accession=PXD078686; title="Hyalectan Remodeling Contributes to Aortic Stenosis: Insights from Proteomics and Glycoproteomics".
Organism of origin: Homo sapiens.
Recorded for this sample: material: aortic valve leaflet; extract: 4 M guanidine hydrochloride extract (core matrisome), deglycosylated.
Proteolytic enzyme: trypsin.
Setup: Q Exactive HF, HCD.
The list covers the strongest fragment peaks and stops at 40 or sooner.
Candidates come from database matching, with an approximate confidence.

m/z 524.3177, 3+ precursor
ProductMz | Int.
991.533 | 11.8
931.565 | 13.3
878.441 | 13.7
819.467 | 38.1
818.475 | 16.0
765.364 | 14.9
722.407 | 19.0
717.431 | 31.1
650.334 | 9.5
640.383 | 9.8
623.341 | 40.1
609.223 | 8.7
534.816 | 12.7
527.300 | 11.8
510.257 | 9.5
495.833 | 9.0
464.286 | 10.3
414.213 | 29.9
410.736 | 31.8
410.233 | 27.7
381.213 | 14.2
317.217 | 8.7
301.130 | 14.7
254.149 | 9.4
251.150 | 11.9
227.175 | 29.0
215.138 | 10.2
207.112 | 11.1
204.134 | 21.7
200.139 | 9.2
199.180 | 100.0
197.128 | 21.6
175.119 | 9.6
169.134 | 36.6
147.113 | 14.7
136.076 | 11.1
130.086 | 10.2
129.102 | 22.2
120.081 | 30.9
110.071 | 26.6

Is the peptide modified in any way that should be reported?
No, there is none to report.

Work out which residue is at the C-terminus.
Lysine, i.e. K.

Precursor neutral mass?
(m/z − 1.00728) × 3 = 1569.931 Da.

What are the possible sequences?
IILYHLTPGVFIGK
ID confidence: 99%

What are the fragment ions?
| m/z | ion |
|---|---|
| 110.071 | H immonium |
| 120.081 | F immonium |
| 129.102 | y1-H2O |
| 130.086 | y1-NH3 |
| 136.076 | Y immonium |
| 147.113 | y1 |
| 197.128 | int. LT-H2O |
| 199.180 | a2 |
| 204.134 | y2 |
| 215.138 | int. LT |
| 227.175 | b2 |
| 251.150 | int. HL |
| 254.149 | int. PGV |
| 301.130 | int. YH |
| 317.217 | y3 |
| 414.213 | int. LYH |
| 464.286 | y4 |
| 527.300 | int. ILYH |
| 534.816 | y10²⁺ |
| 640.383 | b5 |
| 717.431 | y7 |
| 818.475 | y8 |
| 931.565 | y9 |

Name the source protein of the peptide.
Periostin (POSTN, Q15063), residues 562 to 575.

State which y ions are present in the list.
y1, y2, y3, y4, y7, y8, y9 and y10.

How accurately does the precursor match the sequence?
Theory gives m/z 524.3167; the error is then +1.9 ppm.

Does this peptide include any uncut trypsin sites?
The peptide contains none.